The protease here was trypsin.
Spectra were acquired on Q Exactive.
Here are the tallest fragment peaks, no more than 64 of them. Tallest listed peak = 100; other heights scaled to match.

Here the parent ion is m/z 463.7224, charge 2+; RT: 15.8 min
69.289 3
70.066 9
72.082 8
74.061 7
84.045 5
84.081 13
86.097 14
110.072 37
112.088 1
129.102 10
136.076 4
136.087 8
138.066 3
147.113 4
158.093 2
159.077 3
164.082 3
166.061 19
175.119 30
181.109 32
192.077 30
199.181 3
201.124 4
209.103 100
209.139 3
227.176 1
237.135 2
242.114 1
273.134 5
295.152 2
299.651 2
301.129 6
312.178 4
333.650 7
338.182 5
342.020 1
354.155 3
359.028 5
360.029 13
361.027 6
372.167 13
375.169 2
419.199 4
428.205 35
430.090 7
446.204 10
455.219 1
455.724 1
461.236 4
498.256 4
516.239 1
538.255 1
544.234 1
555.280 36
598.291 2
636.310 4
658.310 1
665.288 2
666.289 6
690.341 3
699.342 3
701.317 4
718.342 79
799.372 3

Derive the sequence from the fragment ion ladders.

Charge 2+ and m/z 463.7224 put the neutral mass of the precursor at 925.430 Da.

Series: y; read from: C-terminus; start: water plus a proton (19.018):
y1 175.119: +156.101 = R
y2 312.178: +137.059 = H
y3 498.256: +186.078 = W
y4 555.280: +57.024 = G
y5 718.342: +163.062 = Y
Last y ion to MH+: 208.10 = perhaps A + H (order unknown)

b ladder (N-terminus first), start = proton (1.007):
b2 209.103: +208.096 = perhaps A + H (order unknown)
b3 372.167: +163.064 = Y

The steps fix (208.096 Da)YGWHR, where a mass stands for residues that they leave open.

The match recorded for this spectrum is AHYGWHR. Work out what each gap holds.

AH accounts for the 208.096 gap (calc. 208.096).
The peptide's calculated mass is 925.431 Da.

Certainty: confident
Fragment assignments: Imm-H = 110.072; Imm-R-NH3 = 112.088; Imm-Y = 136.076; y1-NH3 = 158.093; y1 = 175.119; a2 = 181.109; b2 = 209.103; internal-HY-CO = 273.134; y2-NH3 = 295.152; internal-HY = 301.129; y2 = 312.178; b3-H2O = 354.155; b3 = 372.167; y6++ = 428.205; y3 = 498.256; y4-NH3 = 538.255; internal-HYGW = 544.234; y4 = 555.280; y5-NH3 = 701.317; y5 = 718.342